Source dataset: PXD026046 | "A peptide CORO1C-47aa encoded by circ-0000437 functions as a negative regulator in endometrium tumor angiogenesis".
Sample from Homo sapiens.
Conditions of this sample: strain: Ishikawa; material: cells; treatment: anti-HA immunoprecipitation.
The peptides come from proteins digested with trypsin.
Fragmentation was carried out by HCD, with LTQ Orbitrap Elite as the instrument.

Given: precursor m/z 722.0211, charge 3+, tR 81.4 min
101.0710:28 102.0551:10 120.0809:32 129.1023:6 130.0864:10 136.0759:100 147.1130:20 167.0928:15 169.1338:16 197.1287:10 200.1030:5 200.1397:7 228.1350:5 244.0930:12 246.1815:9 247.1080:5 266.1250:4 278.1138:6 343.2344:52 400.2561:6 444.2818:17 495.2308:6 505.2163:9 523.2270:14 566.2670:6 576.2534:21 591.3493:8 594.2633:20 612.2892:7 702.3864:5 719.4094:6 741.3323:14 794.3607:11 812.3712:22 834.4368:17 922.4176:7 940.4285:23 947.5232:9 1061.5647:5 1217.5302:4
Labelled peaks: 147.1130 -> y1 | 246.1815 -> y2 | 343.2344 -> y3 | 444.2818 -> y4 | 591.3493 -> y5 | 719.4094 -> y6 | 834.4368 -> y7 | 947.5232 -> y8 | 1061.5647 -> y9 | 244.0930 -> b2 | 523.2270 -> b5 | 594.2633 -> b6 | 741.3323 -> b7 | 812.3712 -> b8 | 940.4285 -> b9 | 1217.5302 -> b11 | 129.1023 -> y1-H2O | 130.0864 -> y1-NH3 | 702.3864 -> y6-NH3 | 505.2163 -> b5-H2O | 576.2534 -> b6-H2O | 794.3607 -> b8-H2O | 922.4176 -> b9-H2O | 495.2308 -> a5 | 566.2670 -> a6 | 169.1338 -> PV-CO internal | 197.1287 -> PV internal | 200.1030 -> AQ internal | 200.1397 -> NL-CO internal | 228.1350 -> NL internal | 278.1138 -> YN internal | 101.0710 -> immonium Q | 102.0551 -> immonium E | 120.0809 -> immonium F | 136.0759 -> immonium Y
Sequence: [Carbamidomethyl]-EGAAHAFAQYNLDQFTPVK - 70%
Neutral mass: 2163.041 Da